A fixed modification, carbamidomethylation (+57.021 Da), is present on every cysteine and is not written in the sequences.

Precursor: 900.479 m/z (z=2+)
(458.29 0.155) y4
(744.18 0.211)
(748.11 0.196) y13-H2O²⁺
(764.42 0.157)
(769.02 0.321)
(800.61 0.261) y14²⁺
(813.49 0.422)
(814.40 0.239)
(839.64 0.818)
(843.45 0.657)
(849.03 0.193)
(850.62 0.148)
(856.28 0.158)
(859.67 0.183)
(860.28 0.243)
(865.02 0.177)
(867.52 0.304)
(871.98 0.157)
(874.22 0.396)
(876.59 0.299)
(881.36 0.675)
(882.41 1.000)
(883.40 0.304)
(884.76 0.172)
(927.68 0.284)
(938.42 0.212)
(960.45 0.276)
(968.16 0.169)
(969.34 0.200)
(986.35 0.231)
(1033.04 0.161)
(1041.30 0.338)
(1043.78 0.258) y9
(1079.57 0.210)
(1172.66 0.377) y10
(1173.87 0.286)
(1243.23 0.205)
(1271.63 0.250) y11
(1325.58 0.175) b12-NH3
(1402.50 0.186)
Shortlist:
  TVSQLVENQDEVAIVR [0.85]
  something unlisted [0.15]
Chemical formula: C76H130N22O28
Monoisotopic mass: 1798.9425 Da
Intensity explained: 14%
Bonds covered: 5 of 15
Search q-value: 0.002
Observed mass: 1798.943 Da
Residues the ladder does not order: T1-V2, S3-L5, N8-V12, A13-R16

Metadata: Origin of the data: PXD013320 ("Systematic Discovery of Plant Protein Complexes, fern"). Sampled organism(s): Ceratopteris richardii. Protein digestion was performed with trypsin. These spectra were measured on Orbitrap Fusion. MS2 resolution: low (0.5 m/z tolerance).